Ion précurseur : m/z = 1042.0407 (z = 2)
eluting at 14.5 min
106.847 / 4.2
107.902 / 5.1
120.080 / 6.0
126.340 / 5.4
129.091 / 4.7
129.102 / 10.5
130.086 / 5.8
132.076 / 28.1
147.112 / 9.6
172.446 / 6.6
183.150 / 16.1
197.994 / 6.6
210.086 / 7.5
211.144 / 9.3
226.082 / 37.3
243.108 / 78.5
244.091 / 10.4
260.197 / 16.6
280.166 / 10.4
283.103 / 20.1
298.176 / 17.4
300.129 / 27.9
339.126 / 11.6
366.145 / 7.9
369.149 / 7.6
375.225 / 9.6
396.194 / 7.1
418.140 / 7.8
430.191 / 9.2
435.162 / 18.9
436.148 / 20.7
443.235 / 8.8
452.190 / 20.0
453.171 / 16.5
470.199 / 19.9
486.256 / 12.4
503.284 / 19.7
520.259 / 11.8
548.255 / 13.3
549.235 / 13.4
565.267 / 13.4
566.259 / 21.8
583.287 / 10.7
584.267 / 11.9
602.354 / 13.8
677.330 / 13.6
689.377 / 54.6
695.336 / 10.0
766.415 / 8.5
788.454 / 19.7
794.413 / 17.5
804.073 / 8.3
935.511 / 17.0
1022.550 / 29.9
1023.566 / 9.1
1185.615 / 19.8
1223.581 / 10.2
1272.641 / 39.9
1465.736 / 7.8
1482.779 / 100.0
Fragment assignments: 120.080: Imm-F; 129.102: y1-H2O+; 130.086: y1-NH3+; 147.112: y1+; 183.150: internal LP-CO; 211.144: internal LP; 226.082: b2-NH3+; 243.108: b2+; 244.091: internal QD; 260.197: y2+; 280.166: internal PLS-H2O; 283.103: b3-NH3+; 298.176: internal PLS; 300.129: b3+; 369.149: b4-H2O+; 375.225: y3+; 430.191: internal SVQD; 470.199: b5-H2O+; 486.256: y4-NH3+; 503.284: y4+; 583.287: b6-H2O+; 584.267: b6-NH3+; 602.354: y5+; 689.377: y6+; 695.336: internal PLSYSF; 788.454: y7+; 794.413: b8-NH3+; 935.511: y8+; 1022.550: y9+; 1185.615: y10+; 1272.641: y11+; 1465.736: y13-NH3+; 1482.779: y13+
Interpretation: NQGSTLPLSYSFVSVQDLK
Assignment confidence: near certain, 99%
Mods: none
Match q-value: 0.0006

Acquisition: The protein sample was treated with trypsin for digestion. Instrument used: Orbitrap Fusion Lumos.